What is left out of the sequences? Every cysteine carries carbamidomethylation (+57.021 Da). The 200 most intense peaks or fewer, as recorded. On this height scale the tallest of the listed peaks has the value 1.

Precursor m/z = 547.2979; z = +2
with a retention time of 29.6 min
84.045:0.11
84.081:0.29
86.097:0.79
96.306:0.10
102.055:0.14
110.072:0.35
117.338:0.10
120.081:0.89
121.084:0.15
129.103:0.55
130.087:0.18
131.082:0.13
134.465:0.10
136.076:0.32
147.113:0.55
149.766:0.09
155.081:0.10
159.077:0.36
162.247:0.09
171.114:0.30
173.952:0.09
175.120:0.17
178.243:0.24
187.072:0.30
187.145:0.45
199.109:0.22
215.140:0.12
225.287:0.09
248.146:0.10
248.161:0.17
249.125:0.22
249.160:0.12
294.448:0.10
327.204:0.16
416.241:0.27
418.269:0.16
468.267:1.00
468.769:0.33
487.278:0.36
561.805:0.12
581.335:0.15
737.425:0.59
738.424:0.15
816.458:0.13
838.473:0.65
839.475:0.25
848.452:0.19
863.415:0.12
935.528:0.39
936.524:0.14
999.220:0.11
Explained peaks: 147.113 y1+ +K; 248.161 y2+ +T; 418.269 y4+ +GL; 581.335 y5+ +Y; 737.425 y7+ +GV; 838.473 y8+ +T; 935.528 y9+ +P; 468.267 y9++; 159.077 b2+ +GT; 129.103 y1-H2O+; 130.087 y1-NH3+; 131.082 a2+; 171.114 internal GL; 187.145 internal LT-CO; 199.109 internal TP; 215.140 internal LT; 84.081 Imm-K-NH3; 86.097 Imm-L/I; 136.076 Imm-Y; 468.769 y9++ iso1; 738.424 y7+ iso1; 839.475 y8+ iso1; 936.524 y9+ iso1
Likeliest peptide: GTPTGVYGLTK
Estimated probability: 0.99
Error: -0.3 ppm
Explained intensity: 62%
Backbone bonds with an ion: 7 of 10
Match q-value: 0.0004

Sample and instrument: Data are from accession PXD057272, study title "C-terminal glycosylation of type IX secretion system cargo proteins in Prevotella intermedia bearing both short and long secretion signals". Biological source: Prevotella intermedia ATCC 25611 = DSM 20706. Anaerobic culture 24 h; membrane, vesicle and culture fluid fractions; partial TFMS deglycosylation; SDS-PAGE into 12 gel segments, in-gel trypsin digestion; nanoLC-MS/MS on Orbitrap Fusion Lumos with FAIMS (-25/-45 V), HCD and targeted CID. The sample: strain: ATCC 25611; medium: brain-heart infusion and tryptic soy broth with hemin, vitamin K and cysteine; time: 24 h growth. The digesting enzyme was trypsin. Instrument of acquisition: Orbitrap Fusion Lumos.